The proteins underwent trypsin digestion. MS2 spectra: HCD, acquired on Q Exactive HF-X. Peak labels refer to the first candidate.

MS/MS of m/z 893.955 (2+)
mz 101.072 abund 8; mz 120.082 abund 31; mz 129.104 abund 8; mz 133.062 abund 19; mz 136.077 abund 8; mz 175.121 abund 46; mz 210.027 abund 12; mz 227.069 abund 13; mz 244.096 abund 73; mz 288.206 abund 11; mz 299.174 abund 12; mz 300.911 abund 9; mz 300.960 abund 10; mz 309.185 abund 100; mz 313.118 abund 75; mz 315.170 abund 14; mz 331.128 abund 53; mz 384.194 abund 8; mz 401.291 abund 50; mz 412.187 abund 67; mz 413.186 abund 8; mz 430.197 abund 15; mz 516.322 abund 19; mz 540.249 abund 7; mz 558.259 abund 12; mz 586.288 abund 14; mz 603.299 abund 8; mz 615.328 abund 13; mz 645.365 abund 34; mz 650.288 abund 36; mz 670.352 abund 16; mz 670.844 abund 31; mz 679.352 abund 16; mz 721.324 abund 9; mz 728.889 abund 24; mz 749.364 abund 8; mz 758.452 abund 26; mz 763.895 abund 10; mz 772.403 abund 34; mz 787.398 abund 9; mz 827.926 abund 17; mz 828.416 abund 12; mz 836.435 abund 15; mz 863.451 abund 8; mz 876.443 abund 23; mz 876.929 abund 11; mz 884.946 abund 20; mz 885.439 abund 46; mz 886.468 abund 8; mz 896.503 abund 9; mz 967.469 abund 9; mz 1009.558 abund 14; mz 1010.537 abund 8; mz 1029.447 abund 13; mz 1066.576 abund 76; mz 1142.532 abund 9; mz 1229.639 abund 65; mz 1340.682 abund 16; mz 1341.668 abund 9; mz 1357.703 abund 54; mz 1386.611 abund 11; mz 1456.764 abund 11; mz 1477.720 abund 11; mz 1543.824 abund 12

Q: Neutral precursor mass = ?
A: M = (m/z − 1.00728) × 2 = 1785.895 Da.

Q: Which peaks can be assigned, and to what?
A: y1+ = 175.121; y2+ = 288.206; y3+ = 401.291; y4+ = 516.322; y5+ = 645.365; y6+ = 758.452; y8+ = 1009.558; y9+ = 1066.576; y10+ = 1229.639; y10++ = 615.328; y11+ = 1357.703; y11++ = 679.352; y12+ = 1456.764; y12++ = 728.889; y13++ = 772.403; y14++ = 836.435; b2+ = 244.096; b3+ = 331.128; b4+ = 430.197; b5+ = 558.259; b6+ = 721.324; b9+ = 1029.447; b10+ = 1142.532; b12+ = 1386.611; y11-NH3+ = 1340.682; y11-H2O++ = 670.352; y11-NH3++ = 670.844; y13-NH3++ = 763.895; y14-NH3++ = 827.926; b2-NH3+ = 227.069; b3-H2O+ = 313.118; b4-H2O+ = 412.187; b5-H2O+ = 540.249; p-H2O++ = 884.946; p-NH3++ = 885.439; int. QSV = 315.170; Imm-Q = 101.072; Imm-Y = 136.077

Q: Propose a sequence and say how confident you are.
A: DQSVQYGNHIEDLIR
Conf.: 0.99

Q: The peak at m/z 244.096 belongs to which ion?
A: m/z 244.096 is assigned as b2+, that is, the first 2 residues (DQ), charge 1+.

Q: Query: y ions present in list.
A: y1, y2, y3, y4, y5, y6, y8, y9, y10, y11, y12, y13 and y14.

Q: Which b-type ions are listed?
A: b2, b3, b4, b5, b6, b9, b10 and b12.

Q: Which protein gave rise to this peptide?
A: Ribosome-binding factor A (rbfA, A0AB35FXD5, Leuconostoc gelidum), residues 97 to 111 (shared; other genes: 1).